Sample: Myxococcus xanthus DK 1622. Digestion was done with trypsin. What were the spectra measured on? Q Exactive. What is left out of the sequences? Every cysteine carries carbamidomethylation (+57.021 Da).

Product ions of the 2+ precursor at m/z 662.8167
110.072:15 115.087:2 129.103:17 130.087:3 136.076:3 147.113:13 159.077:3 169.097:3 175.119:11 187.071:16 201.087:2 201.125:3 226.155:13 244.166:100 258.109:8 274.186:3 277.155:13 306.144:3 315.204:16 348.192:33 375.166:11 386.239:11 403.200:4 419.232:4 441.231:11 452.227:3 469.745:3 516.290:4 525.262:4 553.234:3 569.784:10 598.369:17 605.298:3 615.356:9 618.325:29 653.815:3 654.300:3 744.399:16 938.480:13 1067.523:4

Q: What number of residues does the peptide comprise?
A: Residue count: 12.

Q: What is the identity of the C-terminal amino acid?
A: R, that is, arginine.

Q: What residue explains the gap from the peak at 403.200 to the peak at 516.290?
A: A gap of 113.090 fits leucine or isoleucine (L/I), residue mass 113.084.

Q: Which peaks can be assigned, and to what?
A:
* 110.072 = H immonium
* 159.077 = a2
* 175.119 = y1
* 187.071 = b2
* 258.109 = b3
* 403.200 = y3
* 441.231 = y7(2+)
* 469.745 = y8(2+)
* 516.290 = y4
* 525.262 = y9-H2O(2+)
* 569.784 = y10(2+)
* 605.298 = y11(2+)
* 615.356 = y5
* 653.815 = p-H2O(2+)
* 654.300 = p-NH3(2+)
* 744.399 = y6
* 938.480 = y8
* 1067.523 = y9

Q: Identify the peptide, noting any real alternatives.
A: DAAEGHEVLNNR
Certainty: 99%

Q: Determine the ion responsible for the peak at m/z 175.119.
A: For m/z 175.119, the assignment is y1: the last residue (R), charge 1+.

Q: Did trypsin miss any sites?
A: No, none.

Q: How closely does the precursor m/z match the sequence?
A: Calculated m/z 662.8156 implies an error of +1.6 ppm.

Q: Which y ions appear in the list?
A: y1, y3, y4, y5, y6, y7, y8, y9, y10 and y11.